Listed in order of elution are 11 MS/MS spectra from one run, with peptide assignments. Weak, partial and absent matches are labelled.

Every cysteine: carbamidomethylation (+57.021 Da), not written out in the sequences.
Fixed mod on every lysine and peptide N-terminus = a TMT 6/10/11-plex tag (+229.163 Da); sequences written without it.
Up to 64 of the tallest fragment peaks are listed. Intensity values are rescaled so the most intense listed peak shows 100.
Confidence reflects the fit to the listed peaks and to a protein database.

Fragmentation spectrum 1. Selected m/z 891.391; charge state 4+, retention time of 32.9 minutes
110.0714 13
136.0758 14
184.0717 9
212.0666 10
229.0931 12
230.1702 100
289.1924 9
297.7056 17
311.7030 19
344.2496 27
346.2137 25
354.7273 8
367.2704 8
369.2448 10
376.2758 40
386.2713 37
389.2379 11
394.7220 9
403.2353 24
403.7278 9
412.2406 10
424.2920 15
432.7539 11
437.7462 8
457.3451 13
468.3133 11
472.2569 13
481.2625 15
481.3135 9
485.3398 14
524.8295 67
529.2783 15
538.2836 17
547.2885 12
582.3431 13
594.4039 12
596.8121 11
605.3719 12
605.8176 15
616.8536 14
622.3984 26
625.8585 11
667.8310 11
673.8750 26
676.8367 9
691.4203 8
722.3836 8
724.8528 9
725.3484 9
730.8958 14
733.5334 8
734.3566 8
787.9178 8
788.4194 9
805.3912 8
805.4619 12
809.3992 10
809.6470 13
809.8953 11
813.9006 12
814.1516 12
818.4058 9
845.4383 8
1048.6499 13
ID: RVHS[Phospho]NSSNY[Phospho]NNNNNNNS[Phospho]DSNNKK, 80% or RVHS[Phospho]NSS[Phospho]NYNNNNNNNS[Phospho]DSNNKK, 5% or something else, 15%
Ion assignments (first sequence): Imm-H 110.07, Imm-Y 136.08, int NN 229.09, intact tag 230.17, b3++ 311.70, b4-H3PO4++ 346.21, y2++ 367.27, y1+ 376.28, b1+ 386.27, b5-H3PO4++ 403.24, y3++ 424.29, a2+ 457.35, b2-NH3+ 468.31, y4++ 481.31, b2+ 485.34, y5++ 524.83, b8-H3PO4++ 547.29, y6++ 582.34, a3+ 594.40, b3-NH3+ 605.37, y7-H3PO4++ 616.85, b3+ 622.40, y8-H3PO4++ 673.88, b4-H3PO4+ 691.42, y9-H3PO4++ 730.90, y2+ 733.53, y10-H3PO4++ 787.92, y10-H3PO4++ isotope 788.42, b5-H3PO4+ 805.46, y5+ 1048.65

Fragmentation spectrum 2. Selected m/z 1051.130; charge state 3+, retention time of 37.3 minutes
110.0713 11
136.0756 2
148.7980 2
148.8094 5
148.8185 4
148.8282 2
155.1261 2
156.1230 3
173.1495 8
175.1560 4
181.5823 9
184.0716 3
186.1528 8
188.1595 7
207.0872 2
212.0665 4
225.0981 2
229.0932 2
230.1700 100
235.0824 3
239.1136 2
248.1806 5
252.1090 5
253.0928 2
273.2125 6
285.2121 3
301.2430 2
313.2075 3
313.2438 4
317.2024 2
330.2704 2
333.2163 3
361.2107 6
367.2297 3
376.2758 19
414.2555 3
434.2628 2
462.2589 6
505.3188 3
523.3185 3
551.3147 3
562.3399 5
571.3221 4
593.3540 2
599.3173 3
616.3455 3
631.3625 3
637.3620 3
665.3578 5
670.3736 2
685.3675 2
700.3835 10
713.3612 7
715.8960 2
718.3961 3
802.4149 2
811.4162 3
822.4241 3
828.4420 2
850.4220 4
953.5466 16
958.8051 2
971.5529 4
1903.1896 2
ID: MTHNHS[Phospho]NNNNDNM[Oxidation]KQSS[Phospho]GEK at M+1, 75% or MTHNHS[Phospho]NNNNDNM[Oxidation]KQS[Phospho]SGEK at M+1, 20%
Ion assignments (first sequence): Imm-H 110.07, intact tag 230.17, a1+ 333.22, b1+ 361.21, y1+ 376.28, a2+ 434.26, b2+ 462.26, y2+ 505.32, y3+ 562.34, a3+ 571.32, b3+ 599.32, y4-H3PO4+ 631.36, a4+ 685.37, b4+ 713.36, y5-H3PO4+ 718.40, a5+ 822.42, b5+ 850.42

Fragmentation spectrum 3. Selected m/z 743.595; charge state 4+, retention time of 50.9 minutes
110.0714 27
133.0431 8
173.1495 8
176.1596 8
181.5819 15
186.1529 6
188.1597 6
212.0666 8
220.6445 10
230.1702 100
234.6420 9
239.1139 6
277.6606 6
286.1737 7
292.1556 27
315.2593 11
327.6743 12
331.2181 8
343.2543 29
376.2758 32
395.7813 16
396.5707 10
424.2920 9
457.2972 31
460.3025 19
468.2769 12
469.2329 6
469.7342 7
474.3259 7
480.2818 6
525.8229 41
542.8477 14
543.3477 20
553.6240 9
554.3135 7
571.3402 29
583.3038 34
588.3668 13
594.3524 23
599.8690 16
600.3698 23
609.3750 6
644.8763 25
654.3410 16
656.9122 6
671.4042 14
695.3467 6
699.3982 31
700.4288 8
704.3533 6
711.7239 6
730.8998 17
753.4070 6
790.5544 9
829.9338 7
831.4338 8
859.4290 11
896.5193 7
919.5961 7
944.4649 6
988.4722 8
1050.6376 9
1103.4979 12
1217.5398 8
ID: THDAVS[Phospho]DNNNS[Phospho]INS[Phospho]SVNKK, 30% or THDAVS[Phospho]DNNNSINS[Phospho]S[Phospho]VNKK, 25% or THDAVS[Phospho]DNNNS[Phospho]INSS[Phospho]VNKK, 25% or something else, 20%
Ion assignments (first sequence): Imm-H 110.07, intact tag 230.17, b2++ 234.64, b3++ 292.16, b4++ 327.67, b1+ 331.22, y1+ 376.28, y3++ 424.29, b2+ 468.28, b7-H3PO4++ 469.23, b7-H3PO4++ isotope 469.73, b3+ 583.30, b4+ 654.34, b5+ 753.41

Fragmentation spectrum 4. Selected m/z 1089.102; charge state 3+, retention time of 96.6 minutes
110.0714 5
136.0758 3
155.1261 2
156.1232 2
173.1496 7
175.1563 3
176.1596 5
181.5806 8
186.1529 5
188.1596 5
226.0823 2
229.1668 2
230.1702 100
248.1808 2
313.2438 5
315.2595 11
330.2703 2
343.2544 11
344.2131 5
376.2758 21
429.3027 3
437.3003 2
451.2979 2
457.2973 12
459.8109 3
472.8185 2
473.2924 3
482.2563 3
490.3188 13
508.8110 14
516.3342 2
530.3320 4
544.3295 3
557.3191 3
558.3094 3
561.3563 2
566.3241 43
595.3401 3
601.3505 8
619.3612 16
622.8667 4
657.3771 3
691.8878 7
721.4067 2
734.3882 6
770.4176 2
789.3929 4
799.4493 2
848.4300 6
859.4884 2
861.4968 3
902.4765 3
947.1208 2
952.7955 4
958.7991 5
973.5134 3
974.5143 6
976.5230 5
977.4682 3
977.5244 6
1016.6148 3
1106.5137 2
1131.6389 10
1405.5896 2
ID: INSKDDIS[Phospho]SS[Phospho]S[Phospho]S[Phospho]CEENDENK, 25% or INSKDDIS[Phospho]S[Phospho]SS[Phospho]S[Phospho]CEENDENK, 25% or INSKDDIS[Phospho]S[Phospho]S[Phospho]S[Phospho]SCEENDENK, 20% or INSKDDIS[Phospho]S[Phospho]S[Phospho]SS[Phospho]CEENDENK, 20%
Ion assignments (first sequence): intact tag 230.17, a1+ 315.26, b1+ 343.25, y1+ 376.28, a2+ 429.30, b4++ 451.30, b2+ 457.30, y2-NH3+ 473.29, y2+ 490.32, b5++ 508.81, a3+ 516.33, b3+ 544.33, b6-H2O++ 557.32, b6++ 566.32, y3-H2O+ 601.35, y3+ 619.36, b7++ 622.87, b8-H3PO4++ 657.38, y4+ 734.39, y5+ 848.43, y6+ 977.47, b5+ 1016.61, y7+ 1106.51, b6+ 1131.64

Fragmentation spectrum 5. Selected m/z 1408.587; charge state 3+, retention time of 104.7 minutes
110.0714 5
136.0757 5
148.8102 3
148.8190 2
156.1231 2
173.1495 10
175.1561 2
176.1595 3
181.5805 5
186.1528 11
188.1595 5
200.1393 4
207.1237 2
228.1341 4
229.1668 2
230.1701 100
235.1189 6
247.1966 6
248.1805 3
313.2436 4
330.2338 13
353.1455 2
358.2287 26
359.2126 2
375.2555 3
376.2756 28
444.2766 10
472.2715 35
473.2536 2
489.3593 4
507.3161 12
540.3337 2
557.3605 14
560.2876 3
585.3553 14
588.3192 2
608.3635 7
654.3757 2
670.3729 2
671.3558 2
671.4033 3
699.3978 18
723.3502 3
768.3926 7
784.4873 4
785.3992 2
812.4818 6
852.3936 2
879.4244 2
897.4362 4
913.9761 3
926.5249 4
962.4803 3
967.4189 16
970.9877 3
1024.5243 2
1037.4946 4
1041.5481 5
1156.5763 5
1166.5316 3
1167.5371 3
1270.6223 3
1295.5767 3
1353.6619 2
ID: QNINLNDDNT[Phospho]KDDAS[Phospho]NYNYEES[Phospho]AECTMK, 40% or QNINLNDDNT[Phospho]KDDASNY[Phospho]NYEES[Phospho]AECTMK, 30% or QNINLNDDNT[Phospho]KDDASNYNY[Phospho]EES[Phospho]AECTMK, 20%
Ion assignments (first sequence): Imm-Y 136.08, int NI-CO 200.14, int NI 228.13, intact tag 230.17, a1+ 330.23, b1+ 358.23, y1+ 376.28, a2+ 444.28, b2+ 472.27, y2+ 507.32, a3+ 557.36, b3+ 585.36, int KDD 588.32, y3+ 608.36, a4+ 671.40, b4+ 699.40, y4+ 768.39, a5+ 784.49, b5+ 812.48, y5-H2O+ 879.42, y5+ 897.44, b6+ 926.52, b13-H3PO4++ 970.99, b7-NH3+ 1024.52, y7-H3PO4+ 1037.49, b7+ 1041.55, b8+ 1156.58, y8-H3PO4+ 1166.53, y8-H3PO4+ isotope 1167.54, b9+ 1270.62, y9-H3PO4+ 1295.58, b10-H3PO4+ 1353.66

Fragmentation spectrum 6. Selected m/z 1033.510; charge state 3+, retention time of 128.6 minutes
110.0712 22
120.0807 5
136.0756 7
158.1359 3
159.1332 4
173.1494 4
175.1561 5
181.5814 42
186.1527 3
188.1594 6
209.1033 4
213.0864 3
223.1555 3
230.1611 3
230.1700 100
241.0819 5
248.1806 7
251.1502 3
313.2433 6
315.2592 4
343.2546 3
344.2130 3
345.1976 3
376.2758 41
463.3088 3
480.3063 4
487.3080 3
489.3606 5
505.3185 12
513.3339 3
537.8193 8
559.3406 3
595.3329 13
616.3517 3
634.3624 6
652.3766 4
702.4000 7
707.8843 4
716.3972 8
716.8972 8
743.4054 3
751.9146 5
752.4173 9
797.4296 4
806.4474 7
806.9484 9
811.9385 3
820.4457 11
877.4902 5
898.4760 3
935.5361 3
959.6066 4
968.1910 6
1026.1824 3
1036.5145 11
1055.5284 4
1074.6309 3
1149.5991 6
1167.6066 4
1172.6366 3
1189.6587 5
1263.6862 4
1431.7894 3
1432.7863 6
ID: KRTDDDIEAHLLS[Phospho]S[Phospho]TYEEK at M+1, 90%
Intensity explained: 59%
Ion assignments: Imm-H 110.07, Imm-Y 136.08, intact tag 230.17, y1+ 376.28, b4++ 480.31, y2-H2O+ 487.31, y2+ 505.32, b5++ 537.82, b6++ 595.33, y3-H2O+ 616.35, y3+ 634.36, b8-NH3++ 707.88, b8++ 716.40, b8++ isotope 716.90, b9-NH3++ 743.41, b9++ 751.91, b9++ isotope 752.42, y4+ 797.43, b10-NH3++ 811.94, b10++ 820.45, y5+ 898.48, b4+ 959.61, b5+ 1074.63, b6-NH3+ 1172.64, b6+ 1189.66, b8+ 1431.79, b8+ isotope 1432.79

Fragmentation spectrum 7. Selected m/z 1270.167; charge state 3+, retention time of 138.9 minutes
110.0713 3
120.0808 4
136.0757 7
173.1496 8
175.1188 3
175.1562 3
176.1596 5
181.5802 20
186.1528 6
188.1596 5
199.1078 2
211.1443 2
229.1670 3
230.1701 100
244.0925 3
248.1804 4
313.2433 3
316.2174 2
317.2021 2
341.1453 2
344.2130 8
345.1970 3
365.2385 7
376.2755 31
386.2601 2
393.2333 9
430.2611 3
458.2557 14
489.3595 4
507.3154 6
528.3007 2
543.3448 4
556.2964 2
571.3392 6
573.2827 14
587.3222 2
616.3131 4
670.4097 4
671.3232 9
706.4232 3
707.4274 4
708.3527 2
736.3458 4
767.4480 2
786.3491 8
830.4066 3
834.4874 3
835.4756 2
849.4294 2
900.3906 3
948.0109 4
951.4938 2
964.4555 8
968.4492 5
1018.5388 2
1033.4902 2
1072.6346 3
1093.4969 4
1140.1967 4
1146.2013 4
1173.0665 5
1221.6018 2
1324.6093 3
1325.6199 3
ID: YYDDNYS[Phospho]NKS[Phospho]YEQGGEIS[Phospho]S[Phospho]CYMK, 10% or YYDDNY[Phospho]SNKSY[Phospho]EQGGEIS[Phospho]S[Phospho]CYMK, 10% or YYDDNY[Phospho]SNKS[Phospho]YEQGGEIS[Phospho]S[Phospho]CYMK, 10% or YYDDNYS[Phospho]NKSY[Phospho]EQGGEIS[Phospho]S[Phospho]CYMK, 5% or something else, 65%
Ion assignments (first sequence): Imm-Y 136.08, intact tag 230.17, int GGE 244.09, a1+ 365.24, y1+ 376.28, b1+ 393.23, y2+ 507.32, a2+ 528.30, b2+ 556.30, b3+ 671.32, b4+ 786.35, y4+ 830.41, b5+ 900.39

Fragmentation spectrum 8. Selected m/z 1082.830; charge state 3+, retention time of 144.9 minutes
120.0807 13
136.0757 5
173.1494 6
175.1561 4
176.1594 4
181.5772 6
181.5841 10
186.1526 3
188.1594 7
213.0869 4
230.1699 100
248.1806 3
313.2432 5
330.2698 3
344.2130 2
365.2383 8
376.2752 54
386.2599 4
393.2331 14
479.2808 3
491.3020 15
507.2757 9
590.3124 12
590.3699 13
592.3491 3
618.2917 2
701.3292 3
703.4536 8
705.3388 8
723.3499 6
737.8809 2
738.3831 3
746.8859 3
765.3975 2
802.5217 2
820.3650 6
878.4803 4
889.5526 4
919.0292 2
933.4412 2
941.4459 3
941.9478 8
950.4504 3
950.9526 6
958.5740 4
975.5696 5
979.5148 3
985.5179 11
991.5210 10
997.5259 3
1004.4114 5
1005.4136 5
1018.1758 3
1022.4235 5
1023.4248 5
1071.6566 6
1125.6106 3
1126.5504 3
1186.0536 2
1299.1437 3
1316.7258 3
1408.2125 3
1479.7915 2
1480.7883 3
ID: YNT[Phospho]DDSDIKY[Phospho]EDIS[Phospho]SVIVDK, 50% or YNTDDS[Phospho]DIKY[Phospho]EDIS[Phospho]SVIVDK, 45%
Ion assignments (first sequence): Imm-Y 136.08, intact tag 230.17, a1+ 365.24, y1+ 376.28, b1+ 393.23, a2+ 479.28, y2+ 491.30, b2+ 507.28, b3-H3PO4+ 590.31, y3+ 590.37, y4+ 703.45, b4-H3PO4+ 705.34, b9-H3PO4++ 746.89, y5+ 802.52, b5-H3PO4+ 820.37, y6+ 889.55, y7-H3PO4+ 958.57, b7-H3PO4+ 1022.42, b7-H3PO4+ isotope 1023.42, y8-H3PO4+ 1071.66

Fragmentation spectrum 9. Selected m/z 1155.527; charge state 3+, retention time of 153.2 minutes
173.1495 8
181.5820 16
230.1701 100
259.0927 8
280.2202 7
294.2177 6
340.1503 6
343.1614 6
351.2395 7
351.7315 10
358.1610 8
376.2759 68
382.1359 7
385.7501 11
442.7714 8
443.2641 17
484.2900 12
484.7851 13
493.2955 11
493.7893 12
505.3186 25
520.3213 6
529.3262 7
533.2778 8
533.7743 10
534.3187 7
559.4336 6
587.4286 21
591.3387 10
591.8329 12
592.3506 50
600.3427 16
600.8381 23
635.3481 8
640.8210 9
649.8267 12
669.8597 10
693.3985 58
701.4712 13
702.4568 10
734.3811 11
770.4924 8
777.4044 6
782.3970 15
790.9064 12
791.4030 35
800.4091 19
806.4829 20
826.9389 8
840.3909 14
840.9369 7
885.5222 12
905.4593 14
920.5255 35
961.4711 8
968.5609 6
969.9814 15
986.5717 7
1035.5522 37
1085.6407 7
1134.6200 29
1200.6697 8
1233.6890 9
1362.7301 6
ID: KNS[Phospho]NTVDS[Phospho]S[Phospho]ENVEEVVDNLTSEK, 90%
Intensity explained: 59%
Ion assignments: intact tag 230.17, int EE 259.09, b1++ 294.22, int VEE-H2O 340.15, int ENV 343.16, b2++ 351.24, int VEE 358.16, y1+ 376.28, b3-H3PO4++ 385.75, b4-H3PO4++ 442.77, b5-H3PO4++ 493.30, y2+ 505.32, b5-H2O++ 533.28, b5-NH3++ 533.77, a1+ 559.43, b1+ 587.43, y3+ 592.35, b7-H3PO4++ 600.34, b7-NH3++ 640.82, y4+ 693.40, b2+ 701.47, b3-H3PO4+ 770.49, y5+ 806.48, y6+ 920.53, y7+ 1035.55, y8+ 1134.62, y9+ 1233.69, y10+ 1362.73

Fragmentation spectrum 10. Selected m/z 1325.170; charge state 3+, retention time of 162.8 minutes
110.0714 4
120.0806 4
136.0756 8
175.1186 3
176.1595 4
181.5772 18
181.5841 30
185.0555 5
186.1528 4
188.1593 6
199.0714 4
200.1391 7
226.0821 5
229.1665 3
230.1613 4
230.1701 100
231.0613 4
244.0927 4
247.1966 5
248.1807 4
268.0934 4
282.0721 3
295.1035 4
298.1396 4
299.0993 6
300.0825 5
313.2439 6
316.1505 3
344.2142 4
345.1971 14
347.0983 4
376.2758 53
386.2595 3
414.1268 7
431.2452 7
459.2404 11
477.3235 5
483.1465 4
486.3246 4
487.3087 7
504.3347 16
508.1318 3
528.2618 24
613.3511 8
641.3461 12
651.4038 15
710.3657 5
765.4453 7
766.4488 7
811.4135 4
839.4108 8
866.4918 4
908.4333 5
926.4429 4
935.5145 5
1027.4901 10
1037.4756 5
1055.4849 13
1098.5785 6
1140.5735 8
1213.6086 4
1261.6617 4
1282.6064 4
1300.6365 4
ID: DNS[Phospho]LS[Phospho]ES[Phospho]EINENSDDNIDDSDYS[Phospho]TNFQK, 35% or DNS[Phospho]LS[Phospho]ESEINENS[Phospho]DDNIDDSDYS[Phospho]TNFQK, 25% or DNS[Phospho]LSES[Phospho]EINENS[Phospho]DDNIDDSDYS[Phospho]TNFQK, 15% or DNS[Phospho]LS[Phospho]ESEINENSDDNIDDS[Phospho]DYS[Phospho]TNFQK, 5% or something else, 20%
Ion assignments (first sequence): Imm-F 120.08, Imm-Y 136.08, intact tag 230.17, b1+ 345.20, y1+ 376.28, a2+ 431.25, b2+ 459.24, y2-H2O+ 486.32, y2-NH3+ 487.31, y2+ 504.33, b3-H3PO4+ 528.26, b4-H3PO4+ 641.35, y3+ 651.40, y4+ 765.45, y5+ 866.49, y6-H3PO4+ 935.51, y7-H3PO4+ 1098.58, y8-H3PO4+ 1213.61, y9-H3PO4+ 1300.64

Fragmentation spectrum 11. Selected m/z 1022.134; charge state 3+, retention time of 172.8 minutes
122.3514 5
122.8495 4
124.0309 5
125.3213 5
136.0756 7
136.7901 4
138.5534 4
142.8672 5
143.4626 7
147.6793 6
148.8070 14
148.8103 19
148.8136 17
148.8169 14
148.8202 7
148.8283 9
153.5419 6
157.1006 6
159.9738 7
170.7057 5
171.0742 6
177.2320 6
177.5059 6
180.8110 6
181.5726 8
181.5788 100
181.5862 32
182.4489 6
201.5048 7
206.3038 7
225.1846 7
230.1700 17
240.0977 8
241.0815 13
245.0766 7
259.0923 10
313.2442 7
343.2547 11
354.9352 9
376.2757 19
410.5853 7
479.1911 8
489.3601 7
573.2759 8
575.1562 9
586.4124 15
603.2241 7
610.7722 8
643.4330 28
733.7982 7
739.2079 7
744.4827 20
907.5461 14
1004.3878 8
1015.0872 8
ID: IS[Phospho]NS[Phospho]S[Phospho]TIDEIEEEQLYTGPLK, 25% or ISNS[Phospho]S[Phospho]T[Phospho]IDEIEEEQLYTGPLK, 20% or IS[Phospho]NS[Phospho]ST[Phospho]IDEIEEEQLYTGPLK, 15% or IS[Phospho]NSS[Phospho]T[Phospho]IDEIEEEQLYTGPLK, 15% or something else, 25%
Ion assignments (first sequence): Imm-Y 136.08, intact tag 230.17, b1+ 343.25, y1+ 376.28, y2+ 489.36, y3+ 586.41, y4+ 643.43, y5+ 744.48, y6+ 907.55

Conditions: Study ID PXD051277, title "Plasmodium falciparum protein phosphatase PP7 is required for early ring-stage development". This one is from Plasmodium falciparum 3D7. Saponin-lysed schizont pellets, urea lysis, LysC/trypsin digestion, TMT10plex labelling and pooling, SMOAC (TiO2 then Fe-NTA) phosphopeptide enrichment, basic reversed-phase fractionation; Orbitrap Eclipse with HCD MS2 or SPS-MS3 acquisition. The sample: strain: 3D7 DiCre PP7-HA:loxP; material: schizonts (saponin-lysed parasite pellet); medium: RPMI 1640 with Albumax II in human erythrocytes; extract: SMOAC phosphopeptide enrichment, basic reversed-phase fractionation; tmt channels: vehicle (DMSO) vs rapamycin-induced PP7 disruption, 5 each; fraction: fraction 4. Proteins were subjected to digestion with trypsin. Tandem mass spectra were obtained on Orbitrap Eclipse by means of HCD fragmentation.